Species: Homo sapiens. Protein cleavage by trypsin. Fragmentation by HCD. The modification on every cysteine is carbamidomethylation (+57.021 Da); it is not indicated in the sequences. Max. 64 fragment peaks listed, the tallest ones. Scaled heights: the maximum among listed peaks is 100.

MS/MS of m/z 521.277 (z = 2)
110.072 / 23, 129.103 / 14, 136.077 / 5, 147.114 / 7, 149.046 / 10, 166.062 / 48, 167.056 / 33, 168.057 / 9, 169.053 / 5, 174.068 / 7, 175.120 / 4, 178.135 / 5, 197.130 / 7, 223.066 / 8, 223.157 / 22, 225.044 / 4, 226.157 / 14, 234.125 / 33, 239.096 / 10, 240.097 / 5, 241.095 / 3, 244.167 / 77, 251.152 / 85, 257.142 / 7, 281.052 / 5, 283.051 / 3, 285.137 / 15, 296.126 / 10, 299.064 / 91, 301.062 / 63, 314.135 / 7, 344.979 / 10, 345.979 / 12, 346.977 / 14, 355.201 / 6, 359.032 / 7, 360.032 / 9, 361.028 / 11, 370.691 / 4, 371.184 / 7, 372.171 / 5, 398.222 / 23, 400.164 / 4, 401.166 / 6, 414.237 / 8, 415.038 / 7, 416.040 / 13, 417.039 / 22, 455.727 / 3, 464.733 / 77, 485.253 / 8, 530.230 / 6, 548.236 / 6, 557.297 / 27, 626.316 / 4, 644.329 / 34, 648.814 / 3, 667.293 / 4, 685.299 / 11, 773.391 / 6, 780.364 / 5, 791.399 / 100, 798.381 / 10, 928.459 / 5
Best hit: IHFSPSEPK, probability 0.99
Modified residues: none; Elemental formula: C48H72N12O14; Bond coverage: 6 of 8; Taxon: Homo sapiens; Observed mass: 1040.539 Da
Marked peaks: 791.399 y_7+, 251.152 b_2+, 464.733 y_8++, 244.167 y_2+, 644.329 y_6+, 234.125 b_4-H2O++, 557.297 y_5+, 398.222 b_3+, 110.072 Imm-H, 223.157 a_2+, 285.137 internal HF, 129.103 y_1-H2O+, 226.157 y_2-H2O+, 296.126 internal PSE-H2O, 798.381 b_7+, 485.253 b_4+, 147.114 y_1+, 257.142 internal HF-CO, 314.135 internal PSE, 773.391 y_7-H2O+, 355.201 y_3-H2O+, 928.459 y_8+, 372.171 internal HFS, 626.316 y_6-H2O+, 455.727 y_8-H2O++